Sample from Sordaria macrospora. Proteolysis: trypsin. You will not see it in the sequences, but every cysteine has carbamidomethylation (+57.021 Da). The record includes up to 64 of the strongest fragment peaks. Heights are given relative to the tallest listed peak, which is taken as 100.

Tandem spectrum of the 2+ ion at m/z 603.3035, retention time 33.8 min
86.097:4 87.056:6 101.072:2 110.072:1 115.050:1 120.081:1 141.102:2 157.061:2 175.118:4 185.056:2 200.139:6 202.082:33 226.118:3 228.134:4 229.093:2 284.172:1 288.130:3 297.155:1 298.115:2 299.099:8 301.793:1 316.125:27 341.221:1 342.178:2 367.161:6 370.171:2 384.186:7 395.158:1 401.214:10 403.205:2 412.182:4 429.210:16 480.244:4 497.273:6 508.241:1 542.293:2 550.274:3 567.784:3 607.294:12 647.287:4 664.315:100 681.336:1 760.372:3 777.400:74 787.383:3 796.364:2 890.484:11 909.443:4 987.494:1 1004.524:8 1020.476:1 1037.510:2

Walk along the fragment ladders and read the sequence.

The precursor ion at m/z 603.3035 carries charge 2+, so its neutral mass is 1204.592 Da.

y series, reading in from the C-terminus, initial value water plus a proton (19.018):
y1 175.118: +156.100 = R
y3 403.205: +228.087 = a gap that may be M + P, or N + N (this step gives no order)
y4 550.274: +147.069 = F
y5 607.294: +57.020 = G
y6 664.315: +57.021 = G
y7 777.400: +113.085 = L/I
y8 890.484: +113.084 = L/I
y9 1004.524: +114.040 = N
From: last y ion; to: whole peptide (MH+); difference: 201.08 = a gap that may be N + S (this step gives no order)

For the b series, read from the N-terminus and start from a proton (1.007):
b2 202.082: +201.075 = a gap that may be N + S (this step gives no order)
b3 316.125: +114.043 = N
b4 429.210: +113.085 = L/I
b5 542.293: +113.083 = L/I

From these steps alone: [201.075]NLLGGF[228.087]R. L = Leu or Ile.

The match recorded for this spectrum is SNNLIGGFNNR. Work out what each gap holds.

201.075: SN, 201.075 by calculation
228.087: NN, 228.086 by calculation
The peptide's calculated mass is 1204.595 Da.

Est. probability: 99%
Peak identities:
- y1, 175.118
- y3, 403.205
- y4, 550.274
- y5, 607.294
- y6, 664.315
- y7, 777.400
- y8, 890.484
- y9, 1004.524
- b2, 202.082
- b3, 316.125
- b4, 429.210
- b5, 542.293
- y6-NH3, 647.287
- y7-NH3, 760.372
- y9-NH3, 987.494
- b2-NH3, 185.056
- b3-H2O, 298.115
- b3-NH3, 299.099
- b4-NH3, 412.182
- a3, 288.130
- a4, 401.214
- GG internal, 115.050
- NL-CO internal, 200.139
- NL internal, 228.134
- NN internal, 229.093
- NNL internal, 342.178
- imm. L/I, 86.097
- imm. N, 87.056
- imm. F, 120.081